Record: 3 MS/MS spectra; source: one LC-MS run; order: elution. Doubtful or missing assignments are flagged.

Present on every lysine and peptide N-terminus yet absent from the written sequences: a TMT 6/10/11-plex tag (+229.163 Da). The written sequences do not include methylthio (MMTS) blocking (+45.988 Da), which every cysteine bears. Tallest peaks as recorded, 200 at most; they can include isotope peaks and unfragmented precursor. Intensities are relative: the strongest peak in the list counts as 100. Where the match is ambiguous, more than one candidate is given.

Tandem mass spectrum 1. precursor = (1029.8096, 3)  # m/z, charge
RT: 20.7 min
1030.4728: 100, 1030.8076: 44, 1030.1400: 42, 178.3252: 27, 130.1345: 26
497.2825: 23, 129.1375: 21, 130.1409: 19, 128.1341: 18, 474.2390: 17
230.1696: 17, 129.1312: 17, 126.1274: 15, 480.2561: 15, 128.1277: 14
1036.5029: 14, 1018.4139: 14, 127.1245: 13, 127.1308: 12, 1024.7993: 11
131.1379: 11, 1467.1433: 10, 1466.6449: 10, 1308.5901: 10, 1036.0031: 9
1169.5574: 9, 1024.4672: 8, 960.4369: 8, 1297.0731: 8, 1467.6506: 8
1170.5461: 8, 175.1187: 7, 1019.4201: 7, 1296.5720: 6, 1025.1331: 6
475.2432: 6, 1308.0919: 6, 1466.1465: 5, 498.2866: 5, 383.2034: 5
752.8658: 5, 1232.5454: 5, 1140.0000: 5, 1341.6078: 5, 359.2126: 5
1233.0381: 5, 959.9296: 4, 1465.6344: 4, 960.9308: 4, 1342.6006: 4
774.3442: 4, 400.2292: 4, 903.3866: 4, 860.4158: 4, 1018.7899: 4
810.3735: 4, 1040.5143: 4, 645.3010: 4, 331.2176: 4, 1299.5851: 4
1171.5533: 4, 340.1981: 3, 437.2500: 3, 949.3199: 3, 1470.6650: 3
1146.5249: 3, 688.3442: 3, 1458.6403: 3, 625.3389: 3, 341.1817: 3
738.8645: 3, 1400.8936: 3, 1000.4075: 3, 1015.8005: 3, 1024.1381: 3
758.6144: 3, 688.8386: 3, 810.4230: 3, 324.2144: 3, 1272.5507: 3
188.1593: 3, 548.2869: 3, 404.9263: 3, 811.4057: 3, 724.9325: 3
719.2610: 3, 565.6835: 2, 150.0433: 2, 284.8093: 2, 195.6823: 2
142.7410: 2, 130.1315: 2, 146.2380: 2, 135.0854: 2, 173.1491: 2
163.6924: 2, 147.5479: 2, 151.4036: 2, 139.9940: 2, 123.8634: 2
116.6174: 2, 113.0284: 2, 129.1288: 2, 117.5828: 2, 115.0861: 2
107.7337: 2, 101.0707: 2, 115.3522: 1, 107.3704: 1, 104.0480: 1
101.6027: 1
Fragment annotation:
ion	m/z
y1 +R	175.1187
y3 +PQ	400.2292
y4 +P	497.2825
y5 +Q	625.3389
y7 +GQ(deam)	811.4057
y9 +TQ	1040.5143
y10 +E	1169.5574
y12 +GD	1341.6078
b1 +E	359.2126
b2 +D	474.2390
b4 +GN	645.3010
b5 +E	774.3442
b6 +E	903.3866
b7 +D	1018.4139
b8++ +K	688.3442
b9++ +E	752.8658
b13++	959.9296
b14++ +E	1024.4672
y3-NH3	383.2034
y4-NH3	480.2561
b7-H2O	1000.4075
a1	331.2176
precursor-NH3+++	1024.1381
Q immonium	101.0707
tag ion	230.1696
reporter ion	126.1274
reporter ion	127.1245
reporter ion	127.1308
reporter ion	128.1277
reporter ion	128.1341
reporter ion	129.1288
reporter ion	129.1312
reporter ion	129.1375
reporter ion	130.1315
reporter ion	130.1345
reporter ion	130.1409
reporter ion	131.1379
b2 iso1	475.2432
y4 iso1	498.2866
b13++ iso1	960.4369
b13++ iso2	960.9308
b7 iso1	1019.4201
y12 iso1	1342.6006
Possible sequences: {"EDGNEEDKENQGDETQGQ(deam)QPPQR": "about even", "EDGNEEDKENQGDETQ(deam)GQQPPQR": "less likely", "EDGNEEDKENQGDETQGQQ(deam)PPQR": "less likely"}
These differ only in where the modification sits.

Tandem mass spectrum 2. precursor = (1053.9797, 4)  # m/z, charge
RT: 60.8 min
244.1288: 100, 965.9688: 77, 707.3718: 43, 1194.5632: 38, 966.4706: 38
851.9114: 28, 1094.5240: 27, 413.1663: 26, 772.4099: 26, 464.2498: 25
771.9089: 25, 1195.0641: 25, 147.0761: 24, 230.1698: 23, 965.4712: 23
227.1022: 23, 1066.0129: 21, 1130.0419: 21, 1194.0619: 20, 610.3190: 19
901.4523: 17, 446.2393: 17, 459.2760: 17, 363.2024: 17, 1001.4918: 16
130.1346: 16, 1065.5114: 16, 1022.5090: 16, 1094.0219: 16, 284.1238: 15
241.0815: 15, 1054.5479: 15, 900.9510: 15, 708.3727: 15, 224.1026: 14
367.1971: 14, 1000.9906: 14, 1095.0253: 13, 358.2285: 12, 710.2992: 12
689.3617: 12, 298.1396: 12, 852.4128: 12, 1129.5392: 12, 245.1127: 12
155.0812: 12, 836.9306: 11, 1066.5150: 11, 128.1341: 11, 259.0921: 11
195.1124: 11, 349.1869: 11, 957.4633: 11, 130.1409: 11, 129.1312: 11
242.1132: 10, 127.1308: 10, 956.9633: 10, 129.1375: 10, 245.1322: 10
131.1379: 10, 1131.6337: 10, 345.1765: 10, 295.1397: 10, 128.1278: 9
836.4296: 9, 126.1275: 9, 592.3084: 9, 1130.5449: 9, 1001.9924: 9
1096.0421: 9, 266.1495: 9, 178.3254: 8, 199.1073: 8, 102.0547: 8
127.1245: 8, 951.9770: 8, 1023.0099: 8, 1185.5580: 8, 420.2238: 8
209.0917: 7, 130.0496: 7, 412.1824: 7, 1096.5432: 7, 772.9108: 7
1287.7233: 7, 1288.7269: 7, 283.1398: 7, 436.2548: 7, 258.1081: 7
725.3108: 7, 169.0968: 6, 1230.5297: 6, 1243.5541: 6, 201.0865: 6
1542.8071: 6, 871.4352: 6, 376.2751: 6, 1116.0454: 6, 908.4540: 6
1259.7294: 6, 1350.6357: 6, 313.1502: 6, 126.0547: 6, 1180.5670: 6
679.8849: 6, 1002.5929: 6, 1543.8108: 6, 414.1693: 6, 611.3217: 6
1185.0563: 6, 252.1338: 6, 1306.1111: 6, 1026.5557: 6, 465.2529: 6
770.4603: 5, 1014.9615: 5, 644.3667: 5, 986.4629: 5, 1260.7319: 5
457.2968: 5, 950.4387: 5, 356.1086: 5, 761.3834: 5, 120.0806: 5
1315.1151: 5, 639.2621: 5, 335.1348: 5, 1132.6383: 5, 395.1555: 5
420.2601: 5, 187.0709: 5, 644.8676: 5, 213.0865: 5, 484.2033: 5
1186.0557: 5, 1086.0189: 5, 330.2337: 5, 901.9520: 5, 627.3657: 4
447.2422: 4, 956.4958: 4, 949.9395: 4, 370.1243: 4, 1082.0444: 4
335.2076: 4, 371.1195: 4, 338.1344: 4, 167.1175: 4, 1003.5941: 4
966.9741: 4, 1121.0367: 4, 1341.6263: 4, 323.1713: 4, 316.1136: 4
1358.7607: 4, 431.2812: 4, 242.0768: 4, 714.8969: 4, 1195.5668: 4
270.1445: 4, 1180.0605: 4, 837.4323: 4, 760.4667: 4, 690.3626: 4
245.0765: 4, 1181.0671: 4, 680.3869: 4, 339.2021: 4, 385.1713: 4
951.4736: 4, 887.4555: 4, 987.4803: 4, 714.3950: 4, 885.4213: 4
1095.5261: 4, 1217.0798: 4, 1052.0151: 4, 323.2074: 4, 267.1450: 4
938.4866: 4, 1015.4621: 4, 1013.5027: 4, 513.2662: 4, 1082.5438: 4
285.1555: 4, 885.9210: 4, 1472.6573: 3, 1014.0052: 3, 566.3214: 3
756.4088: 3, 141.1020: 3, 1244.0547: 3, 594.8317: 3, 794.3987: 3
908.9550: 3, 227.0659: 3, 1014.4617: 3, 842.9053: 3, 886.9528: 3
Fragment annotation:
ion	m/z
y1 +Q	147.0761
y2 +P	244.1288
y3 +T	345.1765
y5 +PA	513.2662
y6 +P	610.3190
y7 +P	707.3718
b1 +Q	358.2285
b2 +V	457.2968
b4 +FR	760.4667
b6 +LE	1002.5929
b7 +E	1131.6337
b7++	566.3214
b8++ +G	594.8317
b9 +V	1287.7233
b9++	644.3667
b10 +A	1358.7607
b10++	679.8849
b13++ +S(ph)DE	885.4213
b14++ +E	949.9395
b15++ +E	1014.4617
y2-NH3	227.1022
y6-H2O	592.3084
y7-H2O	689.3617
y8-NH3	761.3834
y10-NH3	987.4803
b11-H3PO4++	714.3950
b12-H3PO4	1542.8071
b12-H3PO4++	771.9089
b13-H3PO4++	836.4296
b14-H3PO4++	900.9510
b15-H3PO4++	965.4712
b16-H3PO4++	1000.9906
b17-H3PO4++	1065.5114
b18-H3PO4++	1094.0219
b19-H3PO4++	1129.5392
b20-H3PO4++	1194.0619
a1	330.2337
a9	1259.7294
int PGS-H2O	224.1026
int PGS	242.1132
int PAT-H2O	252.1338
int AEG	258.1081
int APP	266.1495
int PAT	270.1445
int PGQ	283.1398
int EPG	284.1238
int AEP	298.1396
int PGSA	313.1502
int EEG	316.1136
int APPP	363.2024
int PPAT	367.1971
int PGQE	412.1824
int PPPAT	464.2498
int QEPE	484.2033
E immonium	102.0547
F immonium	120.0806
tag ion	230.1698
reporter ion	126.1275
reporter ion	127.1245
reporter ion	127.1308
reporter ion	128.1278
reporter ion	128.1341
reporter ion	129.1312
reporter ion	129.1375
reporter ion	130.1346
reporter ion	130.1409
reporter ion	131.1379
y2 iso1	245.1322
int PPPAT iso1	465.2529
y6 iso1	611.3217
b9++ iso1	644.8676
b10++ iso1	680.3869
y7-H2O iso1	690.3626
y7 iso1	708.3727
b11-H3PO4++ iso1	714.8969
b12-H3PO4++ iso1	772.4099
b12-H3PO4++ iso2	772.9108
b13-H3PO4++ iso1	836.9306
b13-H3PO4++ iso2	837.4323
b13++ iso1	885.9210
b14-H3PO4++ iso1	901.4523
b14-H3PO4++ iso2	901.9520
b14++ iso1	950.4387
b15-H3PO4++ iso1	965.9688
b15-H3PO4++ iso2	966.4706
b15-H3PO4++ iso3	966.9741
b16-H3PO4++ iso1	1001.4918
b16-H3PO4++ iso2	1001.9924
b6 iso1	1003.5941
b15++ iso1	1014.9615
b15++ iso2	1015.4621
b17-H3PO4++ iso1	1066.0129
b17-H3PO4++ iso2	1066.5150
b18-H3PO4++ iso1	1094.5240
b18-H3PO4++ iso2	1095.0253
b18-H3PO4++ iso3	1095.5261
b19-H3PO4++ iso1	1130.0419
b19-H3PO4++ iso2	1130.5449
b7 iso1	1132.6383
b20-H3PO4++ iso1	1194.5632
b20-H3PO4++ iso2	1195.0641
b20-H3PO4++ iso3	1195.5668
a9 iso1	1260.7319
b9 iso1	1288.7269
b12-H3PO4 iso1	1543.8108
Possible sequences: {"QVFRLEEGVAS(ph)DEEEAEGAEPGSAPGQEPEAPPPATPQ selected as M+1": "highly likely", "QVFRLEEGVAS(ph)DEEEAEGAEPGSAPGQ(deam)EPEAPPPATPQ": "less likely"}
Deamidation and a 13C precursor both add about 1 Da.
Calculated mass: 4210.9059 Da; Stretches of unproven order: F3-R4, L5-E6, S11-E13, A16-A31, P34-A35

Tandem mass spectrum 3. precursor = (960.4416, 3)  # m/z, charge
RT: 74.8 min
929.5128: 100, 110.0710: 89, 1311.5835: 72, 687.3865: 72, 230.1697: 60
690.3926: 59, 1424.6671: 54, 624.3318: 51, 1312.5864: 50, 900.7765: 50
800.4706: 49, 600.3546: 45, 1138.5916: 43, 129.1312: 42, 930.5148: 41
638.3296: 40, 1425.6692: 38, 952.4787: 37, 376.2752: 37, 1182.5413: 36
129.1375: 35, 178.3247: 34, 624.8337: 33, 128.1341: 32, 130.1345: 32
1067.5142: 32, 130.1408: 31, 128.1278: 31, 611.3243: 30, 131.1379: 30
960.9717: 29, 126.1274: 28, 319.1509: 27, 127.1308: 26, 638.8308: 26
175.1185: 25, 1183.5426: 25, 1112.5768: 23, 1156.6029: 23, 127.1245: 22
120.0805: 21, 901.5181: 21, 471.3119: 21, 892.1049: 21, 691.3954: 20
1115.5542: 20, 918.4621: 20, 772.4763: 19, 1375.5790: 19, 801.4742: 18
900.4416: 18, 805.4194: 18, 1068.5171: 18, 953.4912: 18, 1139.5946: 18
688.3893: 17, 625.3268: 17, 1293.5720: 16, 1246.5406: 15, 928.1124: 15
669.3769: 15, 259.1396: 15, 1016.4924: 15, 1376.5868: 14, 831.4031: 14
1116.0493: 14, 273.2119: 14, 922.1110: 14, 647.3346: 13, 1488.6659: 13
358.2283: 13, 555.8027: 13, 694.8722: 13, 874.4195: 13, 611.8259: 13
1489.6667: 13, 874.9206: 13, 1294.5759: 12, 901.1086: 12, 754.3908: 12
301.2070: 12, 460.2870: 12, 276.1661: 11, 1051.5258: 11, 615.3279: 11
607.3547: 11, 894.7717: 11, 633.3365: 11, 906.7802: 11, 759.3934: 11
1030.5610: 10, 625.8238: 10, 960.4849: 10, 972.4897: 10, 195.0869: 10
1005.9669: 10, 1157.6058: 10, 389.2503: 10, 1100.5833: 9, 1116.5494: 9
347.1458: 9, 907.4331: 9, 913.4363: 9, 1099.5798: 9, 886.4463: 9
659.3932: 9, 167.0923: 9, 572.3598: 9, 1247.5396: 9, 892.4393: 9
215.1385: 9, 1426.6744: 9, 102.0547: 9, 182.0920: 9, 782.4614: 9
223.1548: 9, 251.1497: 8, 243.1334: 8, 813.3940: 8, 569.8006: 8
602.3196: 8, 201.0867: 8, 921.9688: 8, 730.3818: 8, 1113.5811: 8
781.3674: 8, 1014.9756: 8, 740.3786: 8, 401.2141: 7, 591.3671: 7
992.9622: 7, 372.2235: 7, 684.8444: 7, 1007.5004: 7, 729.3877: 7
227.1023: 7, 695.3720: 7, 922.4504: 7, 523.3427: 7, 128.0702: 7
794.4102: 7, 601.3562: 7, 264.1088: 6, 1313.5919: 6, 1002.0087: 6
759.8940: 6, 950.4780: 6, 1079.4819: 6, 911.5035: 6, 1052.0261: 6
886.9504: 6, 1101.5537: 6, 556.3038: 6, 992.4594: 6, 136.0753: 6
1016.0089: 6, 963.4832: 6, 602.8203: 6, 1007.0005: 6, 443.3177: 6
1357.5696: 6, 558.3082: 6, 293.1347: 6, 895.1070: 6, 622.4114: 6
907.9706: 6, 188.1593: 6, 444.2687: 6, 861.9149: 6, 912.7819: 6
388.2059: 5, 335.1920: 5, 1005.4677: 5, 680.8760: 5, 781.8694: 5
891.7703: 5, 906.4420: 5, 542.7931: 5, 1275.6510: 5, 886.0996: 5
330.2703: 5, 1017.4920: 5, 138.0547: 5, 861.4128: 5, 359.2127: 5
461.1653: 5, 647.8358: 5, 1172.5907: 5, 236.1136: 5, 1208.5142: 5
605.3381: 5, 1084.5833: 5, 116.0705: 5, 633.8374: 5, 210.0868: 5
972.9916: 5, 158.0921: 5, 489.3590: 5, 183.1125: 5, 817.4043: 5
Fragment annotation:
ion	m/z
y1 +R	175.1185
y2 +T	276.1661
y3 +L	389.2503
y4 +A	460.2870
y5 +F	607.3547
y6 +M(ox)	754.3908
y8 +FD	1016.4924
y10 +DD	1246.5406
y11 +E	1375.5790
y12 +L	1488.6659
b1 +A	301.2070
b2 +G	358.2283
b3 +L	471.3119
b4 +Q(deam)	600.3546
y1-NH3	158.0921
y2-NH3	259.1396
y3-NH3	372.2235
y6-CH4SO	690.3926
y7-CH4SO	805.4194
y9-CH4SO	1067.5142
y10-CH4SO	1182.5413
y11-CH4SO	1311.5835
y11-H2O	1357.5696
y12-CH4SO	1424.6671
b5-H3PO4	669.3769
b6-H3PO4	782.4614
b7-H3PO4	911.5035
b7-NH3	992.4594
b9-H3PO4	1099.5798
b10-H3PO4	1156.6029
b11-H3PO4++	647.3346
b21-H2O++	1293.5720
a1	273.2119
a3	443.3177
a4	572.3598
E immonium	102.0547
H immonium	110.0710
F immonium	120.0805
tag ion	230.1697
reporter ion	126.1274
reporter ion	127.1245
reporter ion	127.1308
reporter ion	128.1278
reporter ion	128.1341
reporter ion	129.1312
reporter ion	129.1375
reporter ion	130.1345
reporter ion	130.1408
reporter ion	131.1379
b4 iso1	601.3562
b11-H3PO4++ iso1	647.8358
y6-CH4SO iso1	691.3954
y8 iso1	1017.4920
y9-CH4SO iso1	1068.5171
b9-H3PO4 iso1	1100.5833
b10-H3PO4 iso1	1157.6058
y10-CH4SO iso1	1183.5426
y10 iso1	1247.5396
y11-CH4SO iso1	1312.5864
y11-CH4SO iso2	1313.5919
y11 iso1	1376.5868
y12-CH4SO iso1	1425.6692
y12-CH4SO iso2	1426.6744
y12 iso1	1489.6667
Possible sequences: {"AGLQ(deam)S(ph)LETSGHLEDDFDM(ox)FALTR": "highly likely"}
Calculated mass: 2878.2935 Da; Stretches of unproven order: S5-H11, F16-D17

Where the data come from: Derived from Mus musculus. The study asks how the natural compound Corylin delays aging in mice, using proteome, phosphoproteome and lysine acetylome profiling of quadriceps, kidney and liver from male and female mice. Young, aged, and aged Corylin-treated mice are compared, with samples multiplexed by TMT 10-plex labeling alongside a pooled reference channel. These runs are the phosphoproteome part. Recorded for this sample: strain: C57BL/6J; material: quadriceps muscle; extract: TiO2 phosphopeptide enrichment (acetyl-lysine flow-through); sex: female; mixed groups: young, aged, aged + Corylin, pooled reference. The sample was digested using trypsin. Acquisition instrument: Orbitrap Fusion Lumos.